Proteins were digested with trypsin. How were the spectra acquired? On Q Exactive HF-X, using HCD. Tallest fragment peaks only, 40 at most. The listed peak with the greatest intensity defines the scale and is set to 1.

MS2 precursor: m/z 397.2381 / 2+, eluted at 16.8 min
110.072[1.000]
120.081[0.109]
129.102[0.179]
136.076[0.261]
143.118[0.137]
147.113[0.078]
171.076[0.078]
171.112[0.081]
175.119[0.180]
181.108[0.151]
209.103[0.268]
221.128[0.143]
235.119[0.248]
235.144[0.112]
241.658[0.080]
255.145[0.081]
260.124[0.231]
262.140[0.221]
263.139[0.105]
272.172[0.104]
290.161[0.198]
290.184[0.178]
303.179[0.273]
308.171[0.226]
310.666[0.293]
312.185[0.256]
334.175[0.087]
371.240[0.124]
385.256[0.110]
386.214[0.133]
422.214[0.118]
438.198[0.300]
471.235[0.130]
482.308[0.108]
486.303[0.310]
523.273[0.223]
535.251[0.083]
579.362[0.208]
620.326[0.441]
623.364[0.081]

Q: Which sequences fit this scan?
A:
1. GLHTIPR [0.99]

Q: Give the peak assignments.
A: {"imm H": 110.072, "y4": 486.303, "y5-H2O(2+)": 303.179, "y5(2+)": 312.185, "b3": 308.171, "b3-H2O": 290.161, "y1": 175.119, "a2": 143.118, "y4-NH3(2+)": 235.144, "y3": 385.256, "y2": 272.172, "y2-NH3": 255.145, "y5": 623.364, "b2": 171.112}

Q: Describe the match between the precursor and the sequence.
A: Calculation gives m/z 397.2376, hence an error of +1.3 ppm.